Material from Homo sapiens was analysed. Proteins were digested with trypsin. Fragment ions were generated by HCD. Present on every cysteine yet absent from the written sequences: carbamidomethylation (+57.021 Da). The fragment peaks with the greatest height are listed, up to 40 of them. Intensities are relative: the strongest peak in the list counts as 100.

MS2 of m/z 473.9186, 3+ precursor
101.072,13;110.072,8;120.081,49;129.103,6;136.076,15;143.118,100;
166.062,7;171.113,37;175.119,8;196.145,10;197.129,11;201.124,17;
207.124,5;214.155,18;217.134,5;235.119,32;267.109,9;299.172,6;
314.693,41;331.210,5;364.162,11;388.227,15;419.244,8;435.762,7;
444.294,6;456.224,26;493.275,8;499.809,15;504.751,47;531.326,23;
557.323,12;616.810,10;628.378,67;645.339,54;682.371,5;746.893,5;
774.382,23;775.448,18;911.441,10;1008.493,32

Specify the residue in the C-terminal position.
Arginine, i.e. R.

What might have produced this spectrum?
1) GLQIPHEPELMR [99%]

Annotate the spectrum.
y1 at 175.12 | y3 at 419.24 | y5 at 645.34 | y6 at 774.38 | y7 at 911.44 | y7++ at 456.22 | y8 at 1008.49 | y8++ at 504.75 | b2 at 171.11 | b3 at 299.17 | y10-NH3++ at 616.81 | a2 at 143.12 | int. PH-CO at 207.12 | int. PH at 235.12 | int. HE at 267.11 | int. PHE at 364.16 | immonium Q at 101.07 | immonium H at 110.07

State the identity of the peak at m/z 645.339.
You are looking at y5 at m/z 645.339, which corresponds to the last 5 residues (PELMR), charge 1+.